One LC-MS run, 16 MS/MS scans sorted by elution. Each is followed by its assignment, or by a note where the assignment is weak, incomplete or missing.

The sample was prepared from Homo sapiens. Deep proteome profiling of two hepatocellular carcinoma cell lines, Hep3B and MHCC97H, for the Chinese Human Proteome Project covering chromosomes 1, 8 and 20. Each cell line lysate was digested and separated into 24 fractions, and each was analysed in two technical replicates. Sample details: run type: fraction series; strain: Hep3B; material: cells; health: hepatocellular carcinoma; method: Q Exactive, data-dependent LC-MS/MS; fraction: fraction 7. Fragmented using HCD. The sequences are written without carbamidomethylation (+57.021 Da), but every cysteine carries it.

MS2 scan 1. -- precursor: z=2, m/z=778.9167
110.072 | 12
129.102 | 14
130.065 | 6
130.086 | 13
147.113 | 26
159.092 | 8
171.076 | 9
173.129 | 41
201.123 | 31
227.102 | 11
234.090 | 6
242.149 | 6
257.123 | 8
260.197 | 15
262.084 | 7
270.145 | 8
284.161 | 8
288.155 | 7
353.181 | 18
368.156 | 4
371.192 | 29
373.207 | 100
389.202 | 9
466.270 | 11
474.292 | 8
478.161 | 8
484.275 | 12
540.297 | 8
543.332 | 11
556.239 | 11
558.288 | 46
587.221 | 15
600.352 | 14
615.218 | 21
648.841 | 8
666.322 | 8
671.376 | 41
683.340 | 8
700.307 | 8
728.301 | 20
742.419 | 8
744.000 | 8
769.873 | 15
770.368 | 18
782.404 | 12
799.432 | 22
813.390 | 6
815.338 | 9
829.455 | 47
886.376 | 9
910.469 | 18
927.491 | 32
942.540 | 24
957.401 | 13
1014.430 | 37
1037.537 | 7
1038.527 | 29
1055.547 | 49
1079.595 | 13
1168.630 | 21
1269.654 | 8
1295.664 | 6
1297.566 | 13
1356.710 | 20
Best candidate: SLSTLQQQLGQPEK (prob. 99%)
Mods: none
Theoretical neutral mass: 1555.8206 Da
Ions assigned: 147.113: y1; 373.207: y3; 558.288: y5; 671.376: y6; 799.432: y7; 927.491: y8; 1055.547: y9; 1168.630: y10; 1356.710: y12; 201.123: b2; 288.155: b3; 389.202: b4; 129.102: y1-H2O; 130.086: y1-NH3; 782.404: y7-NH3; 910.469: y8-NH3; 1037.537: y9-H2O; 1038.527: y9-NH3; 270.145: b3-H2O; 371.192: b4-H2O; 484.275: b5-H2O; 173.129: a2; 227.102: PE internal; 242.149: LQ internal; 257.123: QQ internal

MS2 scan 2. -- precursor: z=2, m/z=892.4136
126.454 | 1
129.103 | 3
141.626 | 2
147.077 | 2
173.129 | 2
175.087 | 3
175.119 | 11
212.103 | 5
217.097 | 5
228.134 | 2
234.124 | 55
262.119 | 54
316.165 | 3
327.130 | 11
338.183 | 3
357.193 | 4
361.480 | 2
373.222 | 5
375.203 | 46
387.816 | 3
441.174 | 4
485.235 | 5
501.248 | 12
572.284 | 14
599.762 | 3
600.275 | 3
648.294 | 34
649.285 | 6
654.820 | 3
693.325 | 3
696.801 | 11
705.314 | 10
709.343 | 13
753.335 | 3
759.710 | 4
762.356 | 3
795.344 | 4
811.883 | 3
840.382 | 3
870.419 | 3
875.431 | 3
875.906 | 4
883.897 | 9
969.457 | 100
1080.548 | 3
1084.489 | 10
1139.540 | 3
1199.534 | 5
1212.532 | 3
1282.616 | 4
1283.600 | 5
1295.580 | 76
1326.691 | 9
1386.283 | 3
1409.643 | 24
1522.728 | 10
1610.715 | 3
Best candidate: NFLNPNDPYHAYYR (prob. 99%)
Mods: none
Theoretical neutral mass: 1782.8114 Da
Ions assigned: 175.119: y1; 338.183: y2; 501.248: y3; 572.284: y4; 709.343: y5; 969.457: y7; 485.235: y7(2+); 1084.489: y8; 599.762: y9(2+); 1295.580: y10; 648.294: y10(2+); 1409.643: y11; 705.314: y11(2+); 1522.728: y12; 262.119: b2; 375.203: b3; 1212.532: b10; 696.801: y11-NH3(2+); 753.335: y12-NH3(2+); 357.193: b3-H2O; 234.124: a2; 883.897: precursor-NH3(2+); 212.103: NP internal; 228.134: LN internal; 327.130: PND internal; 441.174: NPND internal; 795.344: PYHAYY internal

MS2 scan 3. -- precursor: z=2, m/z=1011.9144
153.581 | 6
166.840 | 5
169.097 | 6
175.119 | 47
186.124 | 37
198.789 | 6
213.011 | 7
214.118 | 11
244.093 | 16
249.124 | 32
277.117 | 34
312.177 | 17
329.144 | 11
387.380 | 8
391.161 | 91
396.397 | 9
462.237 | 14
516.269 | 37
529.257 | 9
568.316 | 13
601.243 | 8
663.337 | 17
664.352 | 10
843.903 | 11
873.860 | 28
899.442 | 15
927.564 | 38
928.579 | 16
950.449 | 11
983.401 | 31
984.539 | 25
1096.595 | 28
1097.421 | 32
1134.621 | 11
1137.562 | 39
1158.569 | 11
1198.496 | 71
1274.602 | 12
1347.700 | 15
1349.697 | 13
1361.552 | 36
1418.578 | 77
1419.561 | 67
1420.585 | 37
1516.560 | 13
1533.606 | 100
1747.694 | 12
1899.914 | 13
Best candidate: FENVN[Deamidated]GYTNCCFGFHR (prob. 99%)
Mods: deamidation on N5
Theoretical neutral mass: 2021.8149 Da
Ions assigned: 175.119: y1; 312.177: y2; 516.269: y4; 663.337: y5; 983.401: y7; 1097.421: y8; 1198.496: y9; 1361.552: y10; 1418.578: y11; 1533.606: y12; 873.860: y14(2+); 277.117: b2; 391.161: b3; 1516.560: y12-NH3; 249.124: a2; 186.124: NV-CO internal; 214.118: NV internal; 244.093: EN internal; 329.144: NVN[Deamidated] internal

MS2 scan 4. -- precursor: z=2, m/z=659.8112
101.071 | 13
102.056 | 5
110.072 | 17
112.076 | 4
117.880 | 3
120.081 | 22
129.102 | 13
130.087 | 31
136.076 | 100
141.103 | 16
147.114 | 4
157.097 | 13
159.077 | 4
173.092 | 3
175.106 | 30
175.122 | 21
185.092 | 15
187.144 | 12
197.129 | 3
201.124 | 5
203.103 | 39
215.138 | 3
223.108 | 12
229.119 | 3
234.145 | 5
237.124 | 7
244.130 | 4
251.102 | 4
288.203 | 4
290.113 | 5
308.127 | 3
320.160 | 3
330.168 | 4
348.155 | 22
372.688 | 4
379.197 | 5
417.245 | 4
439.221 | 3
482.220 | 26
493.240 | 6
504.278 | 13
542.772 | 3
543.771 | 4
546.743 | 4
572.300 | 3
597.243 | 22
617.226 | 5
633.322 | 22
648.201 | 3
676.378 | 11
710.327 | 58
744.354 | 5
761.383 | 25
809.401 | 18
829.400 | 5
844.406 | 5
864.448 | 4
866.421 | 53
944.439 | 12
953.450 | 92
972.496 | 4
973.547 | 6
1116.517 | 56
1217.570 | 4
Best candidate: TTYSGVIDCFR (prob. 99%)
Mods: only the fixed ones
Theoretical neutral mass: 1317.6023 Da
Ions assigned: 175.122: y1; 482.220: y3; 597.243: y4; 710.327: y5; 809.401: y6; 866.421: y7; 953.450: y8; 1116.517: y9; 1217.570: y10; 203.103: b2; 185.092: b2-H2O; 348.155: b3-H2O; 175.106: a2; 129.102: GV-CO internal; 157.097: GV internal; 201.124: ID-CO internal; 223.108: YS-CO internal; 229.119: ID internal; 244.130: SGV internal; 251.102: YS internal; 290.113: YSG-H2O internal; 308.127: YSG internal; 120.081: imm. F; 136.076: imm. Y

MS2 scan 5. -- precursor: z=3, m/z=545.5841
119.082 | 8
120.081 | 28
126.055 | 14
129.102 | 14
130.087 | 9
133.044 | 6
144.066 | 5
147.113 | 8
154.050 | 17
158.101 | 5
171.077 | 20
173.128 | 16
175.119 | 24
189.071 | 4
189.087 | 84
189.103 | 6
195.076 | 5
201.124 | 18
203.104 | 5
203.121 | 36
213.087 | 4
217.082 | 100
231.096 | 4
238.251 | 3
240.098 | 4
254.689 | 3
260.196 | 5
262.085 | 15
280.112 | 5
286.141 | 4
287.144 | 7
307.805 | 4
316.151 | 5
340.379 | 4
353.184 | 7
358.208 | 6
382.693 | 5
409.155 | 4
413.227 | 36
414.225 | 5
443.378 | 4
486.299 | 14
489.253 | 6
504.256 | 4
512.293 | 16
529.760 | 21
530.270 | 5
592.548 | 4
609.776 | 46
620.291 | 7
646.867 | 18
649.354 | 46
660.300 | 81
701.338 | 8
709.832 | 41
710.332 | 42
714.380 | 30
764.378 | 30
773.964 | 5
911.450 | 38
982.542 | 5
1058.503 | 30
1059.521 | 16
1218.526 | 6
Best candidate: SEVTCFFDHVTHR (prob. 99%)
Mods: only the fixed ones
Theoretical neutral mass: 1633.7307 Da
Ions assigned: 175.119: y1; 413.227: y3; 512.293: y4; 649.354: y5; 764.378: y6; 382.693: y6(2+); 911.450: y7; 1058.503: y8; 529.760: y8(2+); 609.776: y9(2+); 660.300: y10(2+); 709.832: y11(2+); 217.082: b2; 316.151: b3; 189.087: a2; 173.128: VT-CO internal; 201.124: VT internal; 262.085: TC internal; 409.155: TCF internal; 120.081: imm. F; 133.044: imm. C(cam); 710.332: y11(2+) iso1

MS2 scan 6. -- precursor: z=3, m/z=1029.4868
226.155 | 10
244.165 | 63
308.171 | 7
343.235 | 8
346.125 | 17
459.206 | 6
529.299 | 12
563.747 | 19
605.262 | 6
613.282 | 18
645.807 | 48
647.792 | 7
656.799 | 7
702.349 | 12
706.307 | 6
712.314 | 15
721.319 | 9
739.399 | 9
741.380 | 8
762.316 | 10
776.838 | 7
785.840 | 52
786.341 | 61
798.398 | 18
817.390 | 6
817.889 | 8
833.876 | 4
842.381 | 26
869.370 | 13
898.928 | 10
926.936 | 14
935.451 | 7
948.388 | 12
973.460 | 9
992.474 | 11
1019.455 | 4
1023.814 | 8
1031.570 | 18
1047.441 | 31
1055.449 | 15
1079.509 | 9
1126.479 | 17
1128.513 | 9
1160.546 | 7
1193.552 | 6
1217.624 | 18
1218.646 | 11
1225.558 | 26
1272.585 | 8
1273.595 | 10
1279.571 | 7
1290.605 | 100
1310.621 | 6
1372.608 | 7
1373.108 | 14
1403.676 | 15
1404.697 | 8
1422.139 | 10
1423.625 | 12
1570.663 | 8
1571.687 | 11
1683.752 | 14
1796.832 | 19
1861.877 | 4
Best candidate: LGHCHTYWAVSEELLPNSGHGPDGEVPK (prob. 99%)
Mods: only the fixed ones
Theoretical neutral mass: 3085.4352 Da
Ions assigned: 244.165: y2; 343.235: y3; 529.299: y5; 741.380: y7; 798.398: y8; 935.451: y9; 992.474: y10; 1079.509: y11; 1193.552: y12; 1290.605: y13; 645.807: y13(2+); 1403.676: y14; 702.349: y14(2+); 1861.877: y18; 308.171: b3; 605.262: b5; 706.307: b6; 869.370: b7; 1055.449: b8; 1126.479: b9; 563.747: b9(2+); 1225.558: b10; 613.282: b10(2+); 656.799: b11(2+); 721.319: b12(2+); 1570.663: b13; 785.840: b13(2+); 1683.752: b14; 842.381: b14(2+); 1796.832: b15; 898.928: b15(2+); 1279.571: b23(2+); 1372.608: b25(2+); 1422.139: b26(2+); 226.155: y2-H2O; 1272.585: y13-H2O; 1273.595: y13-NH3; 647.792: b11-H2O(2+); 1423.625: b12-H2O; 712.314: b12-H2O(2+); 776.838: b13-H2O(2+); 1023.814: precursor-NH3(3+); 346.125: SEE internal; 459.206: SEEL internal; 786.341: b13(2+) iso1; 1373.108: b25(2+) iso1

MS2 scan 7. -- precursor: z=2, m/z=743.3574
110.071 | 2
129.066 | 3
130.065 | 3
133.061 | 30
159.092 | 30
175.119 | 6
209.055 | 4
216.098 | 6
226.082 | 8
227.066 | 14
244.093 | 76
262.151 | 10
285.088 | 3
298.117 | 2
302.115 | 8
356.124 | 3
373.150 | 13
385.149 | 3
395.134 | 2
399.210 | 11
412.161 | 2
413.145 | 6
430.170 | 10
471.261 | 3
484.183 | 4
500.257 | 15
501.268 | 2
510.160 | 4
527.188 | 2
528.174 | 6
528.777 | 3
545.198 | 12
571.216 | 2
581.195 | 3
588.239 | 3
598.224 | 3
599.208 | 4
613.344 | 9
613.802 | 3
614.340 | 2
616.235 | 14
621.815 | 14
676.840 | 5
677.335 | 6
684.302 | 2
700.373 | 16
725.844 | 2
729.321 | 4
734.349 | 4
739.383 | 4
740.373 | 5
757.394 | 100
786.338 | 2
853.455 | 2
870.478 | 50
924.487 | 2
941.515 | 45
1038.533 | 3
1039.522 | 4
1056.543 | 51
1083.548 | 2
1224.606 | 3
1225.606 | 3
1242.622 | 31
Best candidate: DQWDALGSLTHSR (prob. 99%)
Mods: none
Theoretical neutral mass: 1484.7008 Da
Ions assigned: 175.119: y1; 262.151: y2; 399.210: y3; 500.257: y4; 613.344: y5; 700.373: y6; 757.394: y7; 870.478: y8; 941.515: y9; 471.261: y9(2+); 1056.543: y10; 528.777: y10(2+); 1242.622: y11; 621.815: y11(2+); 244.093: b2; 430.170: b3; 545.198: b4; 616.235: b5; 729.321: b6; 786.338: b7; 739.383: y7-H2O; 740.373: y7-NH3; 853.455: y8-NH3; 924.487: y9-NH3; 1038.533: y10-H2O; 1039.522: y10-NH3; 1224.606: y11-H2O; 1225.606: y11-NH3; 676.840: y12-H2O(2+); 677.335: y12-NH3(2+); 226.082: b2-H2O; 227.066: b2-NH3; 412.161: b3-H2O; 413.145: b3-NH3; 527.188: b4-H2O; 528.174: b4-NH3; 598.224: b5-H2O; 599.208: b5-NH3; 216.098: a2; 588.239: a5; 734.349: precursor-H2O(2+); 302.115: WD internal; 373.150: WDA internal; 110.071: imm. H; 159.092: imm. W

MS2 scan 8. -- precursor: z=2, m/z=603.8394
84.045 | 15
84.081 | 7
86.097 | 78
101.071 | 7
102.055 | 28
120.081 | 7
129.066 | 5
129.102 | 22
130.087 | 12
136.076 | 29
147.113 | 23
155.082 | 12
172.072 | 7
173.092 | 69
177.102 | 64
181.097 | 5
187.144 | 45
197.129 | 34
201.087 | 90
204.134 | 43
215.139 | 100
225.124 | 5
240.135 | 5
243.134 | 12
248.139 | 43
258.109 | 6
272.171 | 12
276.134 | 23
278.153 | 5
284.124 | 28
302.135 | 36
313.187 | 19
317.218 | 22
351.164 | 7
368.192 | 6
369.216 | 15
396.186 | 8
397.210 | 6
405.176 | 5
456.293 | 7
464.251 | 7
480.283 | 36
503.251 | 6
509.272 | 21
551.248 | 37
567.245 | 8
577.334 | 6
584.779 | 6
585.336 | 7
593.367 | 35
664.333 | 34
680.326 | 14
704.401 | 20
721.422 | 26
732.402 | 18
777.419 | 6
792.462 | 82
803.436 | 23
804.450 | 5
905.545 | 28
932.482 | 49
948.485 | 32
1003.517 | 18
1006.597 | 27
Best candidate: AETLAQIYLGK (prob. 99%)
Mods: none
Theoretical neutral mass: 1205.6656 Da
Ions assigned: 147.113: y1; 204.134: y2; 317.218: y3; 480.283: y4; 593.367: y5; 721.422: y6; 792.462: y7; 905.545: y8; 1006.597: y9; 201.087: b2; 302.135: b3; 129.102: y1-H2O; 130.087: y1-NH3; 704.401: y6-NH3; 284.124: b3-H2O; 397.210: b4-H2O; 173.092: a2; 187.144: TL-CO internal; 197.129: TL-H2O internal; 215.139: TL internal; 313.187: LAQ internal; 84.045: imm. E-H2O; 84.081: imm. K-NH3; 86.097: imm. L/I; 101.071: imm. Q; 102.055: imm. E; 136.076: imm. Y

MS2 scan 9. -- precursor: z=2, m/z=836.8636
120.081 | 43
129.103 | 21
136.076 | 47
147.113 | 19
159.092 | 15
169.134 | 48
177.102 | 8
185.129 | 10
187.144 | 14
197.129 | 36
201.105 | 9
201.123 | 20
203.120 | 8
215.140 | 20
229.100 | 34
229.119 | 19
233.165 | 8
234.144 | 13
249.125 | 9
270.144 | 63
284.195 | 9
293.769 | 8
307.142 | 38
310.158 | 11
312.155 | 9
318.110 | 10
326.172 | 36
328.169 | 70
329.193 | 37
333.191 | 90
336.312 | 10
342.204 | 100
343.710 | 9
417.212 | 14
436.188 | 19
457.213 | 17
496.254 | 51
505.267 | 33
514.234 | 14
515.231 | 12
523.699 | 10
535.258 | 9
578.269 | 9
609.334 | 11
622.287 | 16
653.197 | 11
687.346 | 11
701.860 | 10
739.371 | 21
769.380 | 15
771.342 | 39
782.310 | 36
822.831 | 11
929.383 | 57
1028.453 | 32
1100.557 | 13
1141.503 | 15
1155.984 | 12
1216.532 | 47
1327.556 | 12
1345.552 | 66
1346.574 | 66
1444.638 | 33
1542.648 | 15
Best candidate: MPVEGMVFCSVECK (prob. 99%)
Mods: only the fixed ones
Theoretical neutral mass: 1671.7129 Da
Ions assigned: 147.113: y1; 307.142: y2; 436.188: y3; 535.258: y4; 622.287: y5; 782.310: y6; 929.383: y7; 1028.453: y8; 1216.532: y10; 1345.552: y11; 1444.638: y12; 771.342: y13(2+); 229.100: b2; 328.169: b3; 457.213: b4; 514.234: b5; 129.103: y1-H2O; 1141.503: y9-H2O; 1327.556: y11-H2O; 310.158: b3-H2O; 201.105: a2; 318.110: EGM internal; 326.172: PVE internal; 120.081: imm. F

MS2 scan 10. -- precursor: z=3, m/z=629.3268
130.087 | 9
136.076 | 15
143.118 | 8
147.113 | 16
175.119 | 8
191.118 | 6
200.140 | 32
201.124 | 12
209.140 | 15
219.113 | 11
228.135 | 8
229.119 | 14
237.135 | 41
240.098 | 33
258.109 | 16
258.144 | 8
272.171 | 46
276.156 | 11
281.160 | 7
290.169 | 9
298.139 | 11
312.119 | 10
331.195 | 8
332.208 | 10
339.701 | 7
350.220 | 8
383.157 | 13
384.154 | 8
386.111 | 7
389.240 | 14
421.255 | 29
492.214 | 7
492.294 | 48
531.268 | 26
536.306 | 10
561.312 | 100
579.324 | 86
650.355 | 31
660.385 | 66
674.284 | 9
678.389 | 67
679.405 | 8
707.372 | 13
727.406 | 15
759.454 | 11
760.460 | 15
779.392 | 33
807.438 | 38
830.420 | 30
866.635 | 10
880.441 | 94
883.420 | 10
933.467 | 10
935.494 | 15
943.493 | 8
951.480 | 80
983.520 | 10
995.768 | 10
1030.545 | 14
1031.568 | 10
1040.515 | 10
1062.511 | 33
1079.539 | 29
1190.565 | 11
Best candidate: HVLAASVEQATQ[Deamidated]NFLEK (prob. 95%)
Mods: deamidation on Q12
Theoretical neutral mass: 1884.9581 Da
Ions assigned: 147.113: y1; 276.156: y2; 389.240: y3; 536.306: y4; 650.355: y5; 779.392: y6; 880.441: y7; 951.480: y8; 1079.539: y9; 237.135: b2; 350.220: b3; 421.255: b4; 492.294: b5; 579.324: b6; 290.169: b6(2+); 678.389: b7; 339.701: b7(2+); 807.438: b8; 935.494: b9; 130.087: y1-NH3; 258.144: y2-H2O; 933.467: y8-H2O; 1062.511: y9-NH3; 531.268: y9-H2O(2+); 1190.565: y10-H2O; 332.208: b3-H2O; 561.312: b6-H2O; 281.160: b6-H2O(2+); 660.385: b7-H2O; 209.140: a2; 943.493: precursor(2+); 201.124: VE-CO internal; 229.119: VE internal; 240.098: EQ-H2O internal; 258.109: EQ internal

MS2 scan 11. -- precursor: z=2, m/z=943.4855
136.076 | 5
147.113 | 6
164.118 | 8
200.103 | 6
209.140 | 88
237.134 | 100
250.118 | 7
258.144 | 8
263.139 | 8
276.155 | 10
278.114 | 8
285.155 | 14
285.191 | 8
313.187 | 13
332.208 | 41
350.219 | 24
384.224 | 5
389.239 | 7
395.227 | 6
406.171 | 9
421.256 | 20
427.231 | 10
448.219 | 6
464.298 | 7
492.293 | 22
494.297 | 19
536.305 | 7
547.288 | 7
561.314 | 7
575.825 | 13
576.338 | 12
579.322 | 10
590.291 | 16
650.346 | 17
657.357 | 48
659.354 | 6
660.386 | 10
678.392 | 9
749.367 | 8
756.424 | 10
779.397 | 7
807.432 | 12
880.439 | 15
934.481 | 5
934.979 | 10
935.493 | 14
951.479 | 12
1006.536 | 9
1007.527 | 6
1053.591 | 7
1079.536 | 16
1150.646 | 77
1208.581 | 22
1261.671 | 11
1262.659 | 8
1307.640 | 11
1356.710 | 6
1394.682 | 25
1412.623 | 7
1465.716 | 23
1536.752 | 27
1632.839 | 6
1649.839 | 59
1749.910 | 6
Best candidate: HVLAASVEQATENFLEK (prob. 99%)
Mods: none
Theoretical neutral mass: 1884.9581 Da
Ions assigned: 147.113: y1; 276.155: y2; 389.239: y3; 536.305: y4; 650.346: y5; 779.397: y6; 880.439: y7; 951.479: y8; 1079.536: y9; 1208.581: y10; 1307.640: y11; 1394.682: y12; 1465.716: y13; 1536.752: y14; 1649.839: y15; 237.134: b2; 350.219: b3; 421.256: b4; 492.293: b5; 579.322: b6; 678.392: b7; 807.432: b8; 935.493: b9; 1006.536: b10; 749.367: b14(2+); 258.144: y2-H2O; 332.208: b3-H2O; 561.314: b6-H2O; 660.386: b7-H2O; 209.140: a2; 464.298: a5; 934.481: precursor-H2O(2+); 934.979: precursor-NH3(2+); 200.103: QA internal

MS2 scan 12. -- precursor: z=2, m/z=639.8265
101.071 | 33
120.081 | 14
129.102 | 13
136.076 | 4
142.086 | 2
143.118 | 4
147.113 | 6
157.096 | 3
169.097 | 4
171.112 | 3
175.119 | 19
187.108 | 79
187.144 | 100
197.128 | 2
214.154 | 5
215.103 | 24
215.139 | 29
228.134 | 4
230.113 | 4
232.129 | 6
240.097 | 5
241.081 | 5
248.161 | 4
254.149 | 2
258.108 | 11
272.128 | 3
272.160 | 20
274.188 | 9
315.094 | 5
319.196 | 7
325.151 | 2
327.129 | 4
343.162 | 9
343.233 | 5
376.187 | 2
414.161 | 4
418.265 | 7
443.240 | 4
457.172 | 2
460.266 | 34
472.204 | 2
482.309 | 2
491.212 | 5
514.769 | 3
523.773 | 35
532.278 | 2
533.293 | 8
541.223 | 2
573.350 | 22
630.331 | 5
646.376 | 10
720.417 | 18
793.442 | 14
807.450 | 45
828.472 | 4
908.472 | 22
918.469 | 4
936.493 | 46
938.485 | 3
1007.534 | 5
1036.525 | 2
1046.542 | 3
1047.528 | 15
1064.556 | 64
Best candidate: DVQESFIWVR (prob. 99%)
Mods: none
Theoretical neutral mass: 1277.6404 Da
Ions assigned: 175.119: y1; 274.188: y2; 460.266: y3; 573.350: y4; 720.417: y5; 807.450: y6; 936.493: y7; 1064.556: y8; 215.103: b2; 343.162: b3; 472.204: b4; 443.240: y3-NH3; 1046.542: y8-H2O; 1047.528: y8-NH3; 523.773: y8-H2O(2+); 325.151: b3-H2O; 541.223: b5-H2O; 187.108: a2; 228.134: VQ internal; 230.113: QE-CO internal; 240.097: QE-H2O internal; 258.108: QE internal; 101.071: imm. Q; 120.081: imm. F

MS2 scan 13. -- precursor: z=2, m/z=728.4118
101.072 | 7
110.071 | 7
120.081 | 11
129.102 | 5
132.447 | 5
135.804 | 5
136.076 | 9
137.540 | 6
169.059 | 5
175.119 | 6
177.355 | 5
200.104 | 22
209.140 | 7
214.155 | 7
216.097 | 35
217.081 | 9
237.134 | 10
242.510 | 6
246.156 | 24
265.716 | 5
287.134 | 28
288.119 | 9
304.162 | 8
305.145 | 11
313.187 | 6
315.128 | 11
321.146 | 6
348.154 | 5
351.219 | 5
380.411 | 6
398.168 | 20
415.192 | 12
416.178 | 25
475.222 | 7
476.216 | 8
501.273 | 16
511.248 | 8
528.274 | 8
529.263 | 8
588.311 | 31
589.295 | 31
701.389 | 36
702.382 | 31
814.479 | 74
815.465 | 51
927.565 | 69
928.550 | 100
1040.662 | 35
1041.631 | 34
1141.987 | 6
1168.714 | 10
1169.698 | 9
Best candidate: TNAQ[Deamidated]IILLIDNAR (prob. 50%) or TNAQIILLIDN[Deamidated]AR (prob. 35%) or TN[Deamidated]AQIILLIDNAR (prob. 15%)
Localization is not certain.
Ions assigned for the leading candidate: 175.119: y1; 246.156: y2; 475.222: y4; 588.311: y5; 701.389: y6; 814.479: y7; 927.565: y8; 1040.662: y9; 1169.698: y10; 216.097: b2; 287.134: b3; 416.178: b4; 529.263: b5; 398.168: b4-H2O; 511.248: b5-H2O; 315.128: NAQ[Deamidated] internal

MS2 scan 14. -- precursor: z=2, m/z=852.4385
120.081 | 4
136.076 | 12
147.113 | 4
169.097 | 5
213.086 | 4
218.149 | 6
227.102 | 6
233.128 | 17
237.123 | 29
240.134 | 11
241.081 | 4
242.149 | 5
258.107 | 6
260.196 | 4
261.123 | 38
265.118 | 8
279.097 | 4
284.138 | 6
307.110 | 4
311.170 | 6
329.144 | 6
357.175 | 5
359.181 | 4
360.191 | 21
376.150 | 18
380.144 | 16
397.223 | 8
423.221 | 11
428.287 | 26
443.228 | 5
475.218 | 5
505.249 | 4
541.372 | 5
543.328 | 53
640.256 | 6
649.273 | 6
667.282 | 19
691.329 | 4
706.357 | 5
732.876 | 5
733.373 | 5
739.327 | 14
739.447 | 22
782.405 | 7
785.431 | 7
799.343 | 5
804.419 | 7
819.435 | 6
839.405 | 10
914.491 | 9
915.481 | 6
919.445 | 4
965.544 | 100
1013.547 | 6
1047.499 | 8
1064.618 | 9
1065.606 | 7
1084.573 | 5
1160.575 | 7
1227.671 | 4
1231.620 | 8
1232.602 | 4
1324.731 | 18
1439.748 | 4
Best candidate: TYDPYVPEPVPWLK (prob. 99%)
Mods: none
Theoretical neutral mass: 1702.8607 Da
Ions assigned: 147.113: y1; 260.196: y2; 543.328: y4; 739.447: y6; 965.544: y8; 1064.618: y9; 1227.671: y10; 1324.731: y11; 1439.748: y12; 265.118: b2; 380.144: b3; 640.256: b5; 739.327: b6; 237.123: a2; 213.086: DP internal; 227.102: PE internal; 233.128: PY-CO internal; 261.123: PY internal; 279.097: YD internal; 284.138: PW internal; 360.191: PYV internal; 376.150: YDP internal; 397.223: PWL internal; 423.221: VPEP internal; 475.218: DPYV internal; 706.357: PEPVPW internal; 136.076: imm. Y

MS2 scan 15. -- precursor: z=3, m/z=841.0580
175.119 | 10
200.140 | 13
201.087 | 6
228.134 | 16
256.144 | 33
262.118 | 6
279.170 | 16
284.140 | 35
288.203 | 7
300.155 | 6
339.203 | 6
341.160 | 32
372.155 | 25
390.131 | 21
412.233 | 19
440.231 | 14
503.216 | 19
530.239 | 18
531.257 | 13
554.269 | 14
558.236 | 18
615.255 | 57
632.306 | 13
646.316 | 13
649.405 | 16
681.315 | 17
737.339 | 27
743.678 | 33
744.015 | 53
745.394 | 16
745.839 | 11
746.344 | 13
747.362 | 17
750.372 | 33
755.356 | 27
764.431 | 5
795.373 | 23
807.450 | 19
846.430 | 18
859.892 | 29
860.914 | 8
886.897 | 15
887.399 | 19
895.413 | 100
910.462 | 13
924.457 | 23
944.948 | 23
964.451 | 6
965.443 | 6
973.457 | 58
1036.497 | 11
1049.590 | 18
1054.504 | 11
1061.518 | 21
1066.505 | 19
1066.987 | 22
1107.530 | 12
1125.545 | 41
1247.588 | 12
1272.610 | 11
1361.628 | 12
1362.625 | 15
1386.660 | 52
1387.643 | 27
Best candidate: QYPWGVAEVENGEHCDFTILR via the M+1 peak (prob. 85%) or Q[Deamidated]YPWGVAEVENGEHCDFTILR (prob. 5%)
The extra dalton could be deamidation or an isotope peak.
Mods: only the fixed ones
Theoretical neutral mass: 2519.1540 Da
Ions assigned for the leading candidate: 175.119: y1; 288.203: y2; 649.405: y5; 764.431: y6; 924.457: y7; 1061.518: y8; 1247.588: y10; 1361.628: y11; 681.315: y11(2+); 745.839: y12(2+); 795.373: y13(2+); 859.892: y14(2+); 895.413: y15(2+); 944.948: y16(2+); 973.457: y17(2+); 1066.505: y18(2+); 886.897: y15-NH3(2+); 964.451: y17-H2O(2+); 372.155: b3-NH3; 558.236: b4-NH3; 615.255: b5-NH3; 201.087: AE internal; 228.134: GVA internal; 256.144: PW-CO internal; 284.140: PW internal; 300.155: VAE internal; 341.160: PWG internal; 440.231: PWGV internal; 746.344: y12(2+) iso1; 887.399: y15-NH3(2+) iso1; 1362.625: y11 iso1

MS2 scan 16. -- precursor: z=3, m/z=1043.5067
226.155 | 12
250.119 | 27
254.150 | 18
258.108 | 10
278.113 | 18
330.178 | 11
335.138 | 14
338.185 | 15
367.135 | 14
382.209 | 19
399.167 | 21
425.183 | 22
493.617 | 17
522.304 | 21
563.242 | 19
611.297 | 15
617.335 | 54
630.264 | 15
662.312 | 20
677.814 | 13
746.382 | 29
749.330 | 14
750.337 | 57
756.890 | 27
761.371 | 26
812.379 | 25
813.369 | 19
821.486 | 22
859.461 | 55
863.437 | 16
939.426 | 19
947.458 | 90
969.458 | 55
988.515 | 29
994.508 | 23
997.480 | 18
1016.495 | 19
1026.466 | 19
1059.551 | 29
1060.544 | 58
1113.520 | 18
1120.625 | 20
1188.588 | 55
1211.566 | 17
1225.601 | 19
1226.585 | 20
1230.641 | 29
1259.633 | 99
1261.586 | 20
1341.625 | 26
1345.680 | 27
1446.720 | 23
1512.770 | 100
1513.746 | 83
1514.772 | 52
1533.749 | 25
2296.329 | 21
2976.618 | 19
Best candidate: ANPVFDYQLYFQEPGVAEAELEQNLSR via the M+1 peak (prob. 90%)
Mods: none
Theoretical neutral mass: 3126.4934 Da
Ions assigned: 617.335: y5; 746.382: y6; 859.461: y7; 988.515: y8; 1059.551: y9; 1188.588: y10; 1259.633: y11; 1512.770: y14; 756.890: y14(2+); 382.209: b4; 1211.566: b10; 1341.625: b11-NH3; 254.150: PGV internal